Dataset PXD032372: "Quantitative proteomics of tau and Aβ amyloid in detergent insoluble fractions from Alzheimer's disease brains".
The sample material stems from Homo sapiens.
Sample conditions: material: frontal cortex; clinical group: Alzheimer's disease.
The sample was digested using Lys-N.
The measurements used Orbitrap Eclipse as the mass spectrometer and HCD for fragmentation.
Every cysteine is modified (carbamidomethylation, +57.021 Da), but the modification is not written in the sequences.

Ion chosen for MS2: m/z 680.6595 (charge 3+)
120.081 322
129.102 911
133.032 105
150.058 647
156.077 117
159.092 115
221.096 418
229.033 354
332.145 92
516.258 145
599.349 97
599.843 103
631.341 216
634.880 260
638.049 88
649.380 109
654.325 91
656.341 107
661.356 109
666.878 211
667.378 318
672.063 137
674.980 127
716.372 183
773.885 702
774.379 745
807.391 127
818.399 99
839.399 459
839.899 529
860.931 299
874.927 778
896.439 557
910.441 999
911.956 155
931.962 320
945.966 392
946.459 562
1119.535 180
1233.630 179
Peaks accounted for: 150.06 -> y1 +M; 221.10 -> y2 +A; 716.37 -> b12++; 773.89 -> b13++ +D; 839.40 -> b14++ +M; 874.93 -> b15++ +A; 910.44 -> b16++ +A; 945.97 -> b17++ +A; 674.98 -> parent-NH3+++; 839.90 -> b14++ iso1
Match: KARLAEQAERYDDMAAAM
Match probability: 0.90
Modifications: none | Intensity explained: 42% | Source protein: 14-3-3 protein gamma (YWHAG, P61981) | Taxon: Homo sapiens | Measured neutral mass: 2038.957 Da | Order not shown by the fragments: K1-D12